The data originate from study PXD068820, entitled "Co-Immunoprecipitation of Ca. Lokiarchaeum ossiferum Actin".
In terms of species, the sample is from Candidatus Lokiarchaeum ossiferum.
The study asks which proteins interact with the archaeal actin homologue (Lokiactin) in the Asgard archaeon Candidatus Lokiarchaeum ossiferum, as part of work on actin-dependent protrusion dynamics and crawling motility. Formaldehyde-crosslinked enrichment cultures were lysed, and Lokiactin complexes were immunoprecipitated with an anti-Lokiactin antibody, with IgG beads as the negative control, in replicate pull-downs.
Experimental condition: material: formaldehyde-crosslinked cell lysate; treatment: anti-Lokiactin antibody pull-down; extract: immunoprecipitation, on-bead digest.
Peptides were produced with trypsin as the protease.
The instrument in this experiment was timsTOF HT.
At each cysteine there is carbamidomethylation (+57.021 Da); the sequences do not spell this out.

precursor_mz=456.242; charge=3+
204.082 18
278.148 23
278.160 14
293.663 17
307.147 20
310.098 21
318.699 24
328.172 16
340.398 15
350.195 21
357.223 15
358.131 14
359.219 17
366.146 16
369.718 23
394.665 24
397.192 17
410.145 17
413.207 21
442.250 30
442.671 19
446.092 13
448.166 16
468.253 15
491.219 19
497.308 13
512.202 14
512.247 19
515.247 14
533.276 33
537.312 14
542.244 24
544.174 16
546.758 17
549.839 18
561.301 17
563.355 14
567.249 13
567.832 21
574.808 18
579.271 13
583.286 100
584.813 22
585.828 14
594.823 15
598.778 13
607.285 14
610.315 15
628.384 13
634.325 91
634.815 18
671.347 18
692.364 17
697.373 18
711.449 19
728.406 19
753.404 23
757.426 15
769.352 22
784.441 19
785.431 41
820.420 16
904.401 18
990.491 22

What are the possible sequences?
VTRQEGLAYAMK - high

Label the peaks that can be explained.
583.286 y5
634.325 y11 2+
753.404 y7
278.148 y2
784.441 b7
512.247 y4
671.347 b6
574.808 y10-H2O 2+
366.146 int(YAM)
357.223 b3
468.253 b4-NH3

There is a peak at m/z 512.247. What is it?
The peak at m/z 512.247 belongs to y4, i.e. the last 4 residues (YAMK), charge 1+.

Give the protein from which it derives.
GTP-binding protein (NEF87_002033, A0ABY6HQG9), residues 271 to 282.

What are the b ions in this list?
b3, b6 and b7.